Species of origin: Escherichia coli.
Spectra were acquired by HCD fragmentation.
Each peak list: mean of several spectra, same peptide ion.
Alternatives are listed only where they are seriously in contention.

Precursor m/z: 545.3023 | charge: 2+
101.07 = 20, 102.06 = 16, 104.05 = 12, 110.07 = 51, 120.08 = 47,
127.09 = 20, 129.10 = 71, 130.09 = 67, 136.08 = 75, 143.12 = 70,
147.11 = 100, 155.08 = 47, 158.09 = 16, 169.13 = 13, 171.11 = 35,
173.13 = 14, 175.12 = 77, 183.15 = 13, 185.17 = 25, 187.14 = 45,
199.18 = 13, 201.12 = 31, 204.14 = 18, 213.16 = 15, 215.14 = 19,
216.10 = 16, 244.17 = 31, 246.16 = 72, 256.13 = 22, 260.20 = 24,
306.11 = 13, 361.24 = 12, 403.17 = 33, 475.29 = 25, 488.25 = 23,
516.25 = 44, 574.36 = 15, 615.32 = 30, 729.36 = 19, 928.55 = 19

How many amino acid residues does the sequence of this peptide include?
10 residues.

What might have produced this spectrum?
PGTM[Oxidation]LVNTIK (prob. 99%)

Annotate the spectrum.
y1 (147.11), y2 (260.20), y3 (361.24), y4 (475.29), y5 (574.36), b2 (155.08), b3 (256.13), b4 (403.17), b5 (516.25), b6 (615.32), b7 (729.36), y1-H2O (129.10), y1-NH3 (130.09), y9-CH4SO (928.55), a2 (127.09), a5 (488.25), GTM[Oxidation] internal (306.11), Imm-M (104.05)

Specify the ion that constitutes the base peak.
m/z 147.11 = y1; the last residue (K), charge 1+.

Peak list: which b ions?
b2, b3, b4, b5, b6 and b7.

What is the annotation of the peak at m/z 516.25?
You are looking at b5 at m/z 516.25, which corresponds to the first 5 residues (PGTML), charge 1+.